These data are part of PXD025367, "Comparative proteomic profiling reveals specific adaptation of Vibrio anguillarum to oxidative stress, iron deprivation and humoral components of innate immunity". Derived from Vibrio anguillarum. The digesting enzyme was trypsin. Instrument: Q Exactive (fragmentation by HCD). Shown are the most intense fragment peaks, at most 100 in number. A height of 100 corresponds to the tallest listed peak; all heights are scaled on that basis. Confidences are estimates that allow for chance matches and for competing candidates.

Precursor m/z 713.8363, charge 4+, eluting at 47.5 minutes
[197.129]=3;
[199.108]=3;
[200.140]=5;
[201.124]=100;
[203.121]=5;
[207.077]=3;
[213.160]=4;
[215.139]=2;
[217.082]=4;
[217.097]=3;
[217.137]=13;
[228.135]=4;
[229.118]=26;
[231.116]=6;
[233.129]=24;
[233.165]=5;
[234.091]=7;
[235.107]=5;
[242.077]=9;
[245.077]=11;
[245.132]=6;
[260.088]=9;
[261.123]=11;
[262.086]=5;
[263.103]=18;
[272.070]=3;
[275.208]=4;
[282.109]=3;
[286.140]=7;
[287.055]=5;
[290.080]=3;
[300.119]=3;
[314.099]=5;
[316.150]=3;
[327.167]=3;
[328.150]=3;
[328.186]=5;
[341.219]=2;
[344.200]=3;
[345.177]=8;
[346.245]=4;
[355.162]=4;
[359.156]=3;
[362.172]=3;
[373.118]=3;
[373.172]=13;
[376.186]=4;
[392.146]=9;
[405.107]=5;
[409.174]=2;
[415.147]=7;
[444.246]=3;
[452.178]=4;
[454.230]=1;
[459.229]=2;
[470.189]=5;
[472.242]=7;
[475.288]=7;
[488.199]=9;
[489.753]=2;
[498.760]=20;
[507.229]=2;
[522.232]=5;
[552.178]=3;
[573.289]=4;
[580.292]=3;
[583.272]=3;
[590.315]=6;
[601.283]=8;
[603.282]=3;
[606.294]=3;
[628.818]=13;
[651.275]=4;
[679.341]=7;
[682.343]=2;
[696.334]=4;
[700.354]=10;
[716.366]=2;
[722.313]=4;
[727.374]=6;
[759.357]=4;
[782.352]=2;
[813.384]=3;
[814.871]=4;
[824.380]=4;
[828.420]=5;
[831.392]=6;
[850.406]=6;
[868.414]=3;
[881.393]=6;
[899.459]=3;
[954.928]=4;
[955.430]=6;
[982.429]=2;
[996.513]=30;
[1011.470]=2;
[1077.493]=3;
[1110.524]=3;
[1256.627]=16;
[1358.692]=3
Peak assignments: 275.208 -> y2+, 346.245 -> y3+, 475.288 -> y4+, 590.315 -> y5+, 727.374 -> y6+, 828.420 -> y7+, 899.459 -> y8+, 996.513 -> y9+, 498.760 -> y9++, 580.292 -> y10++, 1256.627 -> y11+, 628.818 -> y11++, 679.341 -> y12++, 759.357 -> y13++, 881.393 -> y15++, 954.928 -> y16++, 1011.470 -> y17++, 229.118 -> b2+, 286.140 -> b3+, 373.172 -> b4+, 488.199 -> b5+, 601.283 -> b6+, 700.354 -> b7+, 831.392 -> b8+, 573.289 -> y5-NH3+, 489.753 -> y9-H2O++, 814.871 -> y14-H2O++, 355.162 -> b4-H2O+, 470.189 -> b5-H2O+, 583.272 -> b6-H2O+, 682.343 -> b7-H2O+, 813.384 -> b8-H2O+, 201.124 -> a2+, 345.177 -> a4+, 199.108 -> int(TP), 200.140 -> int(AK), 203.121 -> int(VM-CO), 213.160 -> int(IV), 217.082 -> int(DE-CO), 217.137 -> int(MI-CO), 231.116 -> int(VM), 233.129 -> int(PY-CO), 234.091 -> int(C[+57.0215]T-CO), 235.107 -> int(FD-CO), 242.077 -> int(GSD-H2O), 245.077 -> int(DE), 245.132 -> int(MI), 260.088 -> int(GSD), 261.123 -> int(PY), 262.086 -> int(C[+57.0215]T), 263.103 -> int(FD), 272.070 -> int(EC[+57.0215]-H2O), 290.080 -> int(EC[+57.0215]), 316.150 -> int(SDI), 328.186 -> int(DIV), 344.200 -> int(IVM), 362.172 -> int(TPY), 376.186 -> int(IFD), 392.146 -> int(FDE), 405.107 -> int(DEC[+57.0215]), 459.229 -> int(DIVM), 507.229 -> int(MIFD), 522.232 -> int(PATHD), 552.178 -> int(FDEC[+57.0215]), 651.275 -> int(PATHDE), 955.430 -> y16++ isotope
Suggested sequence: DLGSDIVMIFDEC[+57.0215]TPYPATHDEAKK
How sure: very strong, 99%
Elemental formula: C124H190N30O43S2; Share of listed intensity explained: 83%; Bond coverage: 21 of 24; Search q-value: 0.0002; From protein: Queuine tRNA-ribosyltransferase (tgt, A0A1Y0P179); Location: 135-159; Taxon: Vibrio anguillarum; Neutral mass: 2851.316 Da; Order taken from the database: D1-L2, D11-E12